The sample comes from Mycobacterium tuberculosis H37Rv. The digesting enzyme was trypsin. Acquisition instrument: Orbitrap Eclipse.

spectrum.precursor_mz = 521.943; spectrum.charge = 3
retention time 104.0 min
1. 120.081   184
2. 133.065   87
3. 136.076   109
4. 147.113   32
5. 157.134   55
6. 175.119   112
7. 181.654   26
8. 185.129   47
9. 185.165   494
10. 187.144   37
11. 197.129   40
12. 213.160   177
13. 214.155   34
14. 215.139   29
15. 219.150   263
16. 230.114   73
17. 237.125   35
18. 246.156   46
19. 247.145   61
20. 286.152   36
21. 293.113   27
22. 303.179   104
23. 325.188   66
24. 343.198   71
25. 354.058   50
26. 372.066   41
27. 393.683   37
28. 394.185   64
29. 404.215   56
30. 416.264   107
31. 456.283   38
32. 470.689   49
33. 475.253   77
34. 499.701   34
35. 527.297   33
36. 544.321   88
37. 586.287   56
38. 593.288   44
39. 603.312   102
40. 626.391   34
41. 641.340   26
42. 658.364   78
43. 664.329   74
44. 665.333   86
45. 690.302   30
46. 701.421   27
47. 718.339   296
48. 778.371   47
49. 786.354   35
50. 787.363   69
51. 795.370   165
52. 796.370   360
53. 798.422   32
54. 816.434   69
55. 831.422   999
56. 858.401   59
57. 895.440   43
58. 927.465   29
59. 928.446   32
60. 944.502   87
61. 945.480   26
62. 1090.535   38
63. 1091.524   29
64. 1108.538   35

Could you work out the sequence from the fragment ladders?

With a charge of 3+, the precursor at m/z 521.943 amounts to 1562.807 Da as a neutral molecule.

The y ions, taken from the C-terminus, build up from water plus a proton (19.018):
y1 175.119: +156.101 = R
y2 303.179: +128.060 = Q
y3 416.264: +113.085 = L/I
y4 544.321: +128.057 = Q
y5 658.364: +114.043 = N
y7 816.434: +158.070 = a gap that fits A + S, or G + T (order open)
y8 945.480: +129.046 = E
y9 1108.538: +163.058 = Y
MH+ exceeds the last y ion by 455.28, corresponding to an unassigned stretch

The b ladder begins at 1.007 (a proton) and is read from the N-terminus:
b2 215.139: +214.132 = a gap that fits L/I + T (order open)
b3 343.198: +128.059 = Q
b4 456.283: +113.085 = L/I

These steps get as far as [gap 214.132]QLYE[gap 158.070]NQLQR, leaving the gaps open. Any L could be I.

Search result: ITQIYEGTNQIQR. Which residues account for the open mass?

IT accounts for the 214.132 gap (calc. 214.132).
GT accounts for the 158.070 gap (calc. 158.069).
Whole peptide: calculated 1562.805 Da, measured 1562.807.

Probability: 99%
Peaks accounted for:
* 175.119 = y1
* 303.179 = y2
* 416.264 = y3
* 544.321 = y4
* 658.364 = y5
* 816.434 = y7
* 945.480 = y8
* 1108.538 = y9
* 215.139 = b2
* 343.198 = b3
* 456.283 = b4
* 286.152 = y2-NH3
* 527.297 = y4-NH3
* 641.340 = y5-NH3
* 798.422 = y7-H2O
* 927.465 = y8-H2O
* 928.446 = y8-NH3
* 1090.535 = y9-H2O
* 197.129 = b2-H2O
* 325.188 = b3-H2O
* 187.144 = a2
* 136.076 = imm Y